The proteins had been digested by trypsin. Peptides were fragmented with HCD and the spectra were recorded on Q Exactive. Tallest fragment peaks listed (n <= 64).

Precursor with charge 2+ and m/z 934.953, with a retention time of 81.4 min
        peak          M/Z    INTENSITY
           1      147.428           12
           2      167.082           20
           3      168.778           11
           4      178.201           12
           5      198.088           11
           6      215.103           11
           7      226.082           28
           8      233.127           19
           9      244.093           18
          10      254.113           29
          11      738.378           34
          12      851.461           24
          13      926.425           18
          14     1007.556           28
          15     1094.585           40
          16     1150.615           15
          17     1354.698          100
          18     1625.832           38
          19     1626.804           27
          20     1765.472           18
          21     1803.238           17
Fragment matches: y6 at 738.378, y7 at 851.461, y9 at 1007.556, y10 at 1094.585, y12 at 1354.698, y15 at 1625.832, b2 at 244.093, b2-H2O at 226.082
Suggested sequence: QDPSSPYSGVISIFSER
Match probability: 90%
Lower-ranked matches: none
Formula: C82H125N21O29 | Theoretical neutral mass: 1867.8952 Da | Cleavages seen: 6 of 16 | Precursor neutral mass: 1867.891 Da